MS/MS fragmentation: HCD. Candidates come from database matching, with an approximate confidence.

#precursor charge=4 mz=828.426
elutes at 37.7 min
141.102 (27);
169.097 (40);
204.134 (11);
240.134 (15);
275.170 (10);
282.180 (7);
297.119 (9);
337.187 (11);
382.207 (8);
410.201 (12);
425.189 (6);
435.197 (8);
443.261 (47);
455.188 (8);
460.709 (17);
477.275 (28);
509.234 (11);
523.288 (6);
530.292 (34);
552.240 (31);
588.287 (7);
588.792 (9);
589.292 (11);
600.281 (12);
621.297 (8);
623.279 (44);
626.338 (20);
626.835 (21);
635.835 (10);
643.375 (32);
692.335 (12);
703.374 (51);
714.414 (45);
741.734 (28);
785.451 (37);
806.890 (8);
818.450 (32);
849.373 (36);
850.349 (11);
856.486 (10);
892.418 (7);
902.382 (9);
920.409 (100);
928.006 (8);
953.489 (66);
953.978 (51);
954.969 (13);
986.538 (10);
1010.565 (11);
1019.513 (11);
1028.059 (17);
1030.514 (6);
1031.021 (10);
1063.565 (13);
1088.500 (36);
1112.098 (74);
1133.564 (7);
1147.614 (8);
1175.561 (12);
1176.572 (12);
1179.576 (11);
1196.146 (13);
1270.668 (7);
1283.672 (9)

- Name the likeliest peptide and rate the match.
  {"APPAGGGDPEAPAPAAERPPVPGPGSGPAAALSPAAGK": 0.85, "PAPAGGGDPEAPAPAAERPPVPGPGSGPAAALSPAAGK": 0.10}

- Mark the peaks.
  141.102 → a2
169.097 → b2
204.134 → y2
240.134 → APA internal
275.170 → y3
337.187 → b4
443.261 → y5
455.188 → PAGGGD internal
477.275 → y11++
530.292 → y6
623.279 → b8
626.338 → y15++
626.835 → y15++ isotope
643.375 → y7
703.374 → y17++
714.414 → y8
741.734 → y25+++
785.451 → y9
806.890 → b18++
849.373 → b10
856.486 → y10
892.418 → a11
920.409 → b11
928.006 → y21++
1010.565 → y12
1028.059 → y23++
1030.514 → b23++
1031.021 → b23++ isotope
1063.565 → y24++
1088.500 → b13
1112.098 → y25++
1147.614 → y26++
1179.576 → b27++
1196.146 → y27++

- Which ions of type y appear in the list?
  y2, y3, y5, y6, y7, y8, y9, y10, y11, y12, y15, y17, y21, y23, y24, y25, y26 and y27.

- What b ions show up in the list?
  b2, b4, b8, b10, b11, b13, b18, b23 and b27.